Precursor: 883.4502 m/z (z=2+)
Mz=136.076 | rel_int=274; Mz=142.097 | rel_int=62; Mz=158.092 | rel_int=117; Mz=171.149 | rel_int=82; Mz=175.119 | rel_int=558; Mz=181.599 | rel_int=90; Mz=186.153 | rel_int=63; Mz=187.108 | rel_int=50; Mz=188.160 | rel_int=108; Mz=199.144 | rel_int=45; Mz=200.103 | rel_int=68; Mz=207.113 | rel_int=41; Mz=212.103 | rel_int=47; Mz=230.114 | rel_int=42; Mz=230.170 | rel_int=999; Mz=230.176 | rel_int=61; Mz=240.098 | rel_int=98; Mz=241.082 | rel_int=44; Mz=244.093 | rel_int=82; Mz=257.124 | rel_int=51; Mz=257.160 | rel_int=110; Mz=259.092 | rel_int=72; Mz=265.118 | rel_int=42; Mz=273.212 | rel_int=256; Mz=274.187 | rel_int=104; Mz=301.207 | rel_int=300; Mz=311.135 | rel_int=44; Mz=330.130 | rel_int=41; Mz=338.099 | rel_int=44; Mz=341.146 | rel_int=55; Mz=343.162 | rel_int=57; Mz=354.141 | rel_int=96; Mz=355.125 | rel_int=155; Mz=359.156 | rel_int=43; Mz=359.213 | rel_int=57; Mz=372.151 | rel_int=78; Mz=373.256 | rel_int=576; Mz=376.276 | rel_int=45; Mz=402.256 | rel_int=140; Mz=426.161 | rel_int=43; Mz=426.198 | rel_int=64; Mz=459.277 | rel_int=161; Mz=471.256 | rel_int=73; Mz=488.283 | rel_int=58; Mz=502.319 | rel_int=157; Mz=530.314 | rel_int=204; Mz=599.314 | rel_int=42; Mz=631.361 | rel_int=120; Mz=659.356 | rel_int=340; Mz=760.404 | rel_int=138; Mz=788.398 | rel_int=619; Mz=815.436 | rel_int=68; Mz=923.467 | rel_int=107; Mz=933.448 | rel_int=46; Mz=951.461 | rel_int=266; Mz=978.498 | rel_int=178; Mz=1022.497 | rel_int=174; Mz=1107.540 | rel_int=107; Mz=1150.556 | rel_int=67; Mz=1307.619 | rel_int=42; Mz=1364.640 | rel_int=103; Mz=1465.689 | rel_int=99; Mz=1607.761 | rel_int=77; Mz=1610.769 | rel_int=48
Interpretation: [+229.1629]-ATGAEEYAQQDVVR
P(correct): 0.99
Elemental formula: C72[13C]4H121N20[15N]O27 | Theoretical neutral mass: 1764.8845 Da | Mass error: +0.7 ppm | Matched intensity: 85% | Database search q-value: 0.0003 | Taxon: Rattus norvegicus | Precursor neutral mass: 1764.886 Da
Peak assignments: 136.08 is imm(Y) | 158.09 is y1-NH3 | 171.15 is int(VV-CO) | 175.12 is y1 | 199.14 is int(VV) | 200.10 is int(AQ) | 212.10 is int(TGA-H2O) | 230.11 is int(TGA) | 230.17 is intact tag | 241.08 is int(EE-H2O) | 244.09 is int(QD) | 257.12 is int(QQ) | 257.16 is y2-NH3 | 259.09 is int(EE) | 273.21 is a1 | 274.19 is y2 | 301.21 is b1 | 330.13 is int(AEE) | 343.16 is int(QDV) | 359.16 is int(TGAE) | 372.15 is int(QQD) | 373.26 is y3 | 402.26 is b2 | 459.28 is b3 | 471.26 is y4-NH3 | 488.28 is y4 | 502.32 is a4 | 530.31 is b4 | 599.31 is y5-NH3 | 631.36 is a5 | 659.36 is b5 | 760.40 is a6 | 788.40 is b6 | 815.44 is y7 | 923.47 is a7 | 933.45 is b7-H2O | 951.46 is b7 | 978.50 is y8 | 1022.50 is b8 | 1107.54 is y9 | 1150.56 is b9 | 1307.62 is y11 | 1364.64 is y12 | 1465.69 is y13

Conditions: The analysed material came from Rattus norvegicus. Sample details: material: whole brain. The proteins underwent trypsin digestion. Note that the data were acquired on Orbitrap Fusion with HCD fragmentation.